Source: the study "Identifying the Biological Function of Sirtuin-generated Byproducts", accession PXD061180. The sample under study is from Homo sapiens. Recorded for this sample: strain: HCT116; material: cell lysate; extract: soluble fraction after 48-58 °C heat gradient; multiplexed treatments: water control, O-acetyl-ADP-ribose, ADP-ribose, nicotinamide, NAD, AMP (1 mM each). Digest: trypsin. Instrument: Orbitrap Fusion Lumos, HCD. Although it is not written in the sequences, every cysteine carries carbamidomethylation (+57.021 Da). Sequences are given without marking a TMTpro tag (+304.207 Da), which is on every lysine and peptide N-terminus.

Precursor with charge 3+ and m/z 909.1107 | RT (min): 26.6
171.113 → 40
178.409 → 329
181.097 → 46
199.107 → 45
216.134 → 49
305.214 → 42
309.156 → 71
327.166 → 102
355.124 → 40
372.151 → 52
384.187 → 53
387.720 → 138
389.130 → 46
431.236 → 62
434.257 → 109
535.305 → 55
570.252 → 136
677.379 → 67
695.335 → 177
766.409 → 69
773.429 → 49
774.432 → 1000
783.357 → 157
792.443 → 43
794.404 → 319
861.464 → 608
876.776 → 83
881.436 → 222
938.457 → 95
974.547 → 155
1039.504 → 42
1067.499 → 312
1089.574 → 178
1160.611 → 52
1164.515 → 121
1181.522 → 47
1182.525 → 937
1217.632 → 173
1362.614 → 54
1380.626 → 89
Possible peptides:
* ETCVSGEDPTQGADLSPD(-h2o)EK (prob. 60%)
* ETCVSGEDPTQGADLSPDE(-h2o)K (prob. 30%)
From protein: A-kinase anchor protein 12 (AKAP12, Q02952) | Residues: 468-487 | Species: Homo sapiens
Ion assignments, taking the likeliest candidate: y4 774.432; b8 1182.525; y5 861.464; b4 794.404; b7 1067.499; b5 881.436; y7 1089.574; b3 695.335; y9 1217.632; y6 974.547; y4++ 387.720; PTQGAD internal 570.252; b8-H2O 1164.515; b1 434.257; PTQ internal 327.166; b6 938.457; b10 1380.626; PTQ-H2O internal 309.156; a4 766.409; y3 677.379; y5++ 431.236; b2 535.305; b10-H2O 1362.614; PTQG internal 384.187; y8 1160.611; QGAD internal 372.151; SGED internal 389.130; PT-H2O internal 181.097; PT internal 199.107; whole tag 305.214; a7 1039.504; PT-CO internal 171.113